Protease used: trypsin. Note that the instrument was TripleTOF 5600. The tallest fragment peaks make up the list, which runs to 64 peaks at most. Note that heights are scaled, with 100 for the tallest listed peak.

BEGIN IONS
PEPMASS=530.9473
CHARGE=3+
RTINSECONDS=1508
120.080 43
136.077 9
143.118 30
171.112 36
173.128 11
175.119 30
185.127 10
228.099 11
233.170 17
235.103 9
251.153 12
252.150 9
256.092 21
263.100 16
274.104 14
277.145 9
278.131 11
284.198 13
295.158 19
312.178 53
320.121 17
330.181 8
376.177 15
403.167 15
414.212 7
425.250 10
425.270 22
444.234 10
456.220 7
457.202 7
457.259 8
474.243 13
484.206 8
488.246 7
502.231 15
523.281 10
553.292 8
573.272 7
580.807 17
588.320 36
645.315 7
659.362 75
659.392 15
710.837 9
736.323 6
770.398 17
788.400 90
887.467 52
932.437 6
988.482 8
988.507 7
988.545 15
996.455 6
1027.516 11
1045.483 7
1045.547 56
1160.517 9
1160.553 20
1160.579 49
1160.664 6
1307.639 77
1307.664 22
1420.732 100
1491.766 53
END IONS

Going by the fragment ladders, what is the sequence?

The precursor ion at m/z 530.9473 carries charge 3+, so its neutral mass is 1589.820 Da.

y ions: C-terminus first, starting mass water plus a proton (19.018):
y1 175.119: +156.101 = R
y2 312.178: +137.059 = H
y3 425.270: +113.092 = L/I
y4 588.320: +163.050 = Y
y5 659.362: +71.042 = A
y6 788.400: +129.038 = E
y7 887.467: +99.067 = V
y8 988.507: +101.040 = T
y9 1045.547: +57.040 = G
y10 1160.579: +115.032 = D
y11 1307.639: +147.060 = F
y12 1420.732: +113.093 = L/I
y13 1491.766: +71.034 = A
What is left from the last y ion to MH+: 99.06 = V

Reading the b ions from the N-terminus, with a proton (1.007) as the start:
b2 171.112: +170.105 = perhaps A + V, or G + L/I (order unknown)
b3 284.198: +113.086 = L/I

For the matched peptide, VAIFDGTVEAYLHR, the calculated mass is 1589.820 Da. Caveat: nothing in these steps tells L from I.

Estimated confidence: firm
Explained peaks: y12 = 1420.732; y6 = 788.400; y11 = 1307.639; y5 = 659.362; y9 = 1045.547; y2 = 312.178; y13 = 1491.766; y7 = 887.467; y10 = 1160.579; F immonium = 120.080; b2 = 171.112; y4 = 588.320; y1 = 175.119; a2 = 143.118; y3 = 425.270; DGT-H2O internal = 256.092; y6-H2O = 770.398; FD internal = 263.100; DGT internal = 274.104; y12 3+ = 474.243; b3 = 284.198; LH internal = 251.153; y9-H2O = 1027.516; y9 2+ = 523.281; AI internal = 185.127; y7 2+ = 444.234; Y immonium = 136.077; y5 2+ = 330.181; YLH internal = 414.212; y11-H2O 2+ = 645.315; y8 = 988.507